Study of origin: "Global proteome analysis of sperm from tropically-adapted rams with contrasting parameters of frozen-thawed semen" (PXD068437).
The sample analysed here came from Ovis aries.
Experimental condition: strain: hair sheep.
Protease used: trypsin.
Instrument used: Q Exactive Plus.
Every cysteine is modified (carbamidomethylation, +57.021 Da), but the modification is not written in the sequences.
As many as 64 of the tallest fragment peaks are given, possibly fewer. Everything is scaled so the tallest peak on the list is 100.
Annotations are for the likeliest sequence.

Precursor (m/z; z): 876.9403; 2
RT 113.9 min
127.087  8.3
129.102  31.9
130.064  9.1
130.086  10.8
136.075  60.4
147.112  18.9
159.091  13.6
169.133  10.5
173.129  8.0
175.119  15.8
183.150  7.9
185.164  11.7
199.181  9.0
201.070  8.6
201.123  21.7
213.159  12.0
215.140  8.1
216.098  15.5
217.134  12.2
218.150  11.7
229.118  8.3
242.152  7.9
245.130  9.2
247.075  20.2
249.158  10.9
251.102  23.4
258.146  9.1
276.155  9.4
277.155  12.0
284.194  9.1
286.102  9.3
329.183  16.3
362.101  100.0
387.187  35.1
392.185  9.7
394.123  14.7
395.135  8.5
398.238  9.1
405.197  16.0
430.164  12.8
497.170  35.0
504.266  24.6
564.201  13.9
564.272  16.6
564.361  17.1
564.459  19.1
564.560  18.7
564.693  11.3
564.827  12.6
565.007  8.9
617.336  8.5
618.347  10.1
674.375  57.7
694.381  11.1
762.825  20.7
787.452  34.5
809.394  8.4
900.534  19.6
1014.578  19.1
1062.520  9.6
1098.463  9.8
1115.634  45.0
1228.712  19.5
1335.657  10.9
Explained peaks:
147.112 y1
276.155 y2
405.197 y3
504.266 y4
674.375 y6
787.452 y7
900.534 y8
1014.578 y9
1115.634 y10
1228.712 y11
247.075 b2
362.101 b3
129.102 y1-H2O
130.086 y1-NH3
258.146 y2-H2O
387.187 y3-H2O
185.164 int(LV-CO)
201.123 int(VE-CO)
213.159 int(LV)
215.140 int(LT)
216.098 int(TN)
229.118 int(VE)
249.158 int(YL-CO)
277.155 int(YL)
284.194 int(LLG)
329.183 int(LTN)
394.123 int(DDY)
398.238 int(NLLG)
136.075 imm(Y)
Best candidate: MDDYLTNLLGLVEEK [confident]
Backbone bonds with an ion: 12 of 14 | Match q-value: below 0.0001 | Observed mass: 1751.866 Da